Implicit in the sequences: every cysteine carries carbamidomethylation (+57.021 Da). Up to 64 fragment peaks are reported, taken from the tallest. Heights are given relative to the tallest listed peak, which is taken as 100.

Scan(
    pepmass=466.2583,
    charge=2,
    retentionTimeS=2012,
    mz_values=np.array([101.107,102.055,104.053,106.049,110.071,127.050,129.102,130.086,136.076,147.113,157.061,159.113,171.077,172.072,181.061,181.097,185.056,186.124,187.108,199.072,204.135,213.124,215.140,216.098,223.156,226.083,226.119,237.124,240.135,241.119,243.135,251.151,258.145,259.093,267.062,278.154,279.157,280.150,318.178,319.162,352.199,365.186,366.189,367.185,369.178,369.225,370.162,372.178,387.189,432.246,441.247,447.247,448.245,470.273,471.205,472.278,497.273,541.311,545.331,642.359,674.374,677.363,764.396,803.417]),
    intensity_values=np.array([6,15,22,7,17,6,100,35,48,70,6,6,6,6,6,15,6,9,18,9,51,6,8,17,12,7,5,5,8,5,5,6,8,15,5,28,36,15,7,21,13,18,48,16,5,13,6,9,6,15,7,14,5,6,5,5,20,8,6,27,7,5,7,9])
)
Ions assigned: a1 at 101.107; immonium E at 102.055; y1-H2O at 129.102; y1-NH3 at 130.086; y1 at 147.113; y2-H2O at 186.124; y2-NH3 at 187.108; y2 at 204.135; b2-H2O at 240.135; b2-NH3 at 241.119; b2 at 258.145; y3 at 319.162; b3-H2O at 369.178; b3-NH3 at 370.162; internal EEI at 372.178; b3 at 387.189; y4 at 432.246; y5 at 545.331; y6 at 674.374; y7 at 803.417
Leading candidate: KEEILDGK
Reliability: 99%
Mods: none
Chemical formula: C40H70N10O15
Theoretical neutral mass: 930.5022 Da
Precursor error: -0.2 ppm
Bond coverage: 7 of 7
Protein match: Ribonuclease Y (rny, Q8RHT2)
Species: Fusobacterium nucleatum
Measured neutral mass: 930.502 Da
Residues whose order the peaks leave open: none

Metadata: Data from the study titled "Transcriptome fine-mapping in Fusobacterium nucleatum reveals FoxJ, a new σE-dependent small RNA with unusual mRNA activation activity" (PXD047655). Sampled organism(s): Fusobacterium nucleatum subsp. nucleatum ATCC 23726. The sample: strain: ATCC 23726; material: cells; genome: NZ_CP028109.1. Enzymatic digestion was performed using trypsin. Instrument: Orbitrap Fusion, HCD.